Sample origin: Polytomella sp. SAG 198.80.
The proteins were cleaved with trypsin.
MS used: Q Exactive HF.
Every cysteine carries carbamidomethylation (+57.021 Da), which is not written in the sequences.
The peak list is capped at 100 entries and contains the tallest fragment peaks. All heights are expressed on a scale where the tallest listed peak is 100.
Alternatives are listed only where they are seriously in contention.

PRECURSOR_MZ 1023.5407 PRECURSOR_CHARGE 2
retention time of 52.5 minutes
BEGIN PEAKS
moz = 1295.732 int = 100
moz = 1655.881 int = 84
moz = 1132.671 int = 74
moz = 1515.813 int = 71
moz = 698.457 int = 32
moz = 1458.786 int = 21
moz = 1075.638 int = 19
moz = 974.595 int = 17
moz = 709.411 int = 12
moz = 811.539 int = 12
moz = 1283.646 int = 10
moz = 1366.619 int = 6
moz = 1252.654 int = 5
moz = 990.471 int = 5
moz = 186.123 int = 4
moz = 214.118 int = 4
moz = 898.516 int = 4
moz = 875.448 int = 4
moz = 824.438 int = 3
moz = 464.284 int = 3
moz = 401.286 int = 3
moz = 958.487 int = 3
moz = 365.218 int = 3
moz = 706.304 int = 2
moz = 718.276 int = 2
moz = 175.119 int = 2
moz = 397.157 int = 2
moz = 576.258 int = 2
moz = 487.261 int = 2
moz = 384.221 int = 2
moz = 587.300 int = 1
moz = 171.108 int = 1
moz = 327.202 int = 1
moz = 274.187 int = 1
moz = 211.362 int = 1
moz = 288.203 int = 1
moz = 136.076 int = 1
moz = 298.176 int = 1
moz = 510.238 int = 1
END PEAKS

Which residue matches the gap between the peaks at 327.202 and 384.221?
The distance between the peaks is 57.019, which fits the residue mass of glycine (G), 57.021.

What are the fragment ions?
| m/z | ion |
|---|---|
| 136.076 | Y immonium |
| 175.119 | y1 |
| 186.123 | a2 |
| 214.118 | b2 |
| 288.203 | y2 |
| 298.176 | int PTV |
| 327.202 | b3 |
| 384.221 | b4 |
| 401.286 | y3 |
| 698.457 | y6 |
| 811.539 | y7 |
| 974.595 | y8 |
| 1075.638 | y9 |
| 1132.671 | y10 |
| 1295.732 | y11 |
| 1458.786 | y12 |
| 1515.813 | y13 |
| 1655.881 | y15-CH4SO |

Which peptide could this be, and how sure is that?
NVIGM[Oxidation]GYYGTYLPTVILR [high]

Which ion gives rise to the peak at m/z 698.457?
The peak at m/z 698.457 belongs to y6, i.e. the last 6 residues (PTVILR), charge 1+.